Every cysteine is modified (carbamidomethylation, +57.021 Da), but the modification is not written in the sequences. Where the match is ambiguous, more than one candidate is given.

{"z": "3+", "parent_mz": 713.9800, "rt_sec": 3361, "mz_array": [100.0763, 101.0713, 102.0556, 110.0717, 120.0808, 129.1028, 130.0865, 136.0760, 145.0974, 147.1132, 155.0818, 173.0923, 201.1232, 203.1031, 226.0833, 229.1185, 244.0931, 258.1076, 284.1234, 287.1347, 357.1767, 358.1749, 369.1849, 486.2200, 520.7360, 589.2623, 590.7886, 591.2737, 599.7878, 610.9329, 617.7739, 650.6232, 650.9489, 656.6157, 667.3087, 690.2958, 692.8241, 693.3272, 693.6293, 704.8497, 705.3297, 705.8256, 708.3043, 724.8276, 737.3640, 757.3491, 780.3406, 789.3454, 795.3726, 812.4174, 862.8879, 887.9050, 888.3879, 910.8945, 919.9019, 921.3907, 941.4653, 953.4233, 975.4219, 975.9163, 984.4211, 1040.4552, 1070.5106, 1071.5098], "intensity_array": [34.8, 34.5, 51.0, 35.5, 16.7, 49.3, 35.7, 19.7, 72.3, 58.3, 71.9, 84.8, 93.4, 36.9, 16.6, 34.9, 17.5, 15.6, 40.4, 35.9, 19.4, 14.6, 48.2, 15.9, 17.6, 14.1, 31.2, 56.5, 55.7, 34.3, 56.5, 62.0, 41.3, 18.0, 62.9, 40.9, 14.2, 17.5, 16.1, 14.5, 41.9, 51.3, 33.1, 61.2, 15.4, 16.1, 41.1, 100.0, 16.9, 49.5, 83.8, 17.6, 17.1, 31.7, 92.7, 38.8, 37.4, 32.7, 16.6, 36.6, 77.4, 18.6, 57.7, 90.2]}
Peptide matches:
#1 ATENFEDVGHSTDAREM[+15.9949]SK | 0.99
Chemical formula: C86H134N26O36S
Calculated mass: 2138.9175 Da
Precursor error: +0.3 ppm
Peaks accounted for: 789.3454 y14²⁺ | 919.9019 y16²⁺ | 173.0923 b2 | 862.8879 y15²⁺ | 984.4211 y17²⁺ | 145.0974 a2 | 155.0818 b2-H2O | 667.3087 y12²⁺ | 724.8276 y13²⁺ | 147.1132 y1 | 617.7739 y11²⁺ | 102.0556 Imm-E | 129.1028 y1-H2O | 369.1849 y6²⁺ | 780.3406 y14-H2O²⁺ | 690.2958 y18³⁺ | 284.1234 b3-H2O | 975.9163 y17-NH3²⁺ | 130.0865 y1-NH3 | 110.0717 Imm-H | 708.3043 p-NH3³⁺ | 953.4233 y8 | 910.8945 y16-H2O²⁺ | 1040.4552 y9 | 656.6157 y17³⁺ | 887.9050 y16-CH4SO²⁺ | 520.7360 y9²⁺ | 244.0931 internal-EN | 693.3272 y13-CH4SO²⁺ isotope | 888.3879 b8-H2O | 120.0808 Imm-F | 975.4219 y17-H2O²⁺ | 226.0833 internal-EN-H2O | 757.3491 y14-CH4SO²⁺ | 737.3640 y6 | 692.8241 y13-CH4SO²⁺ | 589.2623 y10²⁺

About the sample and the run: The analysed material came from Homo sapiens. Precursors were fragmented using HCD.